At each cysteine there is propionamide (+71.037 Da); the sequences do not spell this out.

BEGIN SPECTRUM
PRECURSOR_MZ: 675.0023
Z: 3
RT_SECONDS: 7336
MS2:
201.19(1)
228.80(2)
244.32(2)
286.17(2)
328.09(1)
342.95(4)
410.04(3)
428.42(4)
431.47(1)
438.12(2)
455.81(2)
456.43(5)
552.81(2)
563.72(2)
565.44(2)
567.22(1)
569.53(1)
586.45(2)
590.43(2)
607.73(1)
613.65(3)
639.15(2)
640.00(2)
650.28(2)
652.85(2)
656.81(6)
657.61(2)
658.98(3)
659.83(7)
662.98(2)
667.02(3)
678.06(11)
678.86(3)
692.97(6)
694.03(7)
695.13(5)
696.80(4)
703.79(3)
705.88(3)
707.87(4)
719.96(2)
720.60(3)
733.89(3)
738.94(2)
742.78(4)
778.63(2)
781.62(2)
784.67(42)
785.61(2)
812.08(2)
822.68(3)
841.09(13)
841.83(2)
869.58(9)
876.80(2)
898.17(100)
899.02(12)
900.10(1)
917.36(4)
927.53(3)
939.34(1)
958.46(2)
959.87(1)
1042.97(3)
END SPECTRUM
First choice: DLGGIEEAYEEMLKRVNG (90%)
Formula: C86H139N23O31S | Calculated monoisotopic mass: 2021.9728 Da | Error: +6.1 ppm | Intensity explained: 51% | Bond coverage: 5 of 17 | Protein: Phosphoribosylaminoimidazole-succinocarboxamide synthase (purC, A0A4P9C979) | Residues whose order the peaks leave open: D1-L2, E6-V16, N17-G18
Ion assignments:
ion	m/z
y13^2	784.67
y14^2	841.09
y15^2	869.58
y16^2	898.17
b3	286.17
b5	456.43
b16^2	917.36

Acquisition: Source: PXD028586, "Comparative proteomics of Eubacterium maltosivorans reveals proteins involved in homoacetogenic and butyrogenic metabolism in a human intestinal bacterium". In terms of species, the sample is from Eubacterium maltosivorans. Eubacterium maltosivorans, a human intestinal acetogen, was grown on lactate plus acetate, on H2/CO2, or on glucose to find proteins involved in lactate use and in the Wood-Ljungdahl pathway. Cell proteomes from each growth condition (three biological replicates each) were compared. Protease for the digest: trypsin. The spectra come from LTQ Orbitrap, and fragmentation was by CID. The fragment scans are low resolution (about ±0.5 m/z).